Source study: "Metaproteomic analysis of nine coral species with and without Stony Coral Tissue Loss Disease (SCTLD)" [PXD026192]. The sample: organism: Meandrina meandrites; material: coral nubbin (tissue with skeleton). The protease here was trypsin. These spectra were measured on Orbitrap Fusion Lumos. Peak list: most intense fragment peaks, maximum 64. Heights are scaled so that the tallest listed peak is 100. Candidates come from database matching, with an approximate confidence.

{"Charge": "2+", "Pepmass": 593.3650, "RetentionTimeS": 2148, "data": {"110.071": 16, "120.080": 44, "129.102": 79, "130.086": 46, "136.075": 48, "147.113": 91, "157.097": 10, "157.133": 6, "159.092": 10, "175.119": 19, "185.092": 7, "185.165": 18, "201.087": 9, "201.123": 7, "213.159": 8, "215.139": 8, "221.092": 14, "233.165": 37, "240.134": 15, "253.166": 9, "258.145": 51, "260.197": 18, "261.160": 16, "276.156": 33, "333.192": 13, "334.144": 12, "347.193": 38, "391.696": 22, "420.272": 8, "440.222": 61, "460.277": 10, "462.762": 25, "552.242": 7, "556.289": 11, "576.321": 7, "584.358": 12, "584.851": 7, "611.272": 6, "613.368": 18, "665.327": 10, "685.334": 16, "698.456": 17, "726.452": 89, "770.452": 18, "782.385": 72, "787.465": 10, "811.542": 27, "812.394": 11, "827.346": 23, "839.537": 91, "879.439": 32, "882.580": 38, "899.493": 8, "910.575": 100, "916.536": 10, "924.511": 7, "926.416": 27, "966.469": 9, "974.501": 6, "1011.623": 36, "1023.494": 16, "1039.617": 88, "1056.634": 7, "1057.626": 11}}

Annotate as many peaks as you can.
147.11 is y1+; 276.16 is y2+; 347.19 is y3+; 460.28 is y4+; 916.54 is y8+; 613.37 is b5+; 726.45 is b6+; 839.54 is b7+; 420.27 is b7++; 910.58 is b8+; 1039.62 is b9+; 129.10 is y1-H2O+; 130.09 is y1-NH3+; 258.15 is y2-H2O+; 253.17 is b2-NH3+; 698.46 is a6+; 811.54 is a7+; 882.58 is a8+; 1011.62 is a9+; 584.36 is precursor-H2O++; 584.85 is precursor-NH3++; 201.09 is internal AE; 215.14 is internal LT

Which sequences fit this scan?
IRELTLLAEK (0.99)

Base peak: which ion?
m/z 910.575 is assigned as b8+, that is, the first 8 residues (IRELTLLA), charge 1+.

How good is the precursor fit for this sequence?
theoretical_mz=593.3637; error=+2.2 ppm.

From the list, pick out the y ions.
y1, y2, y3, y4 and y8.

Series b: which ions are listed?
b5, b6, b7, b8 and b9.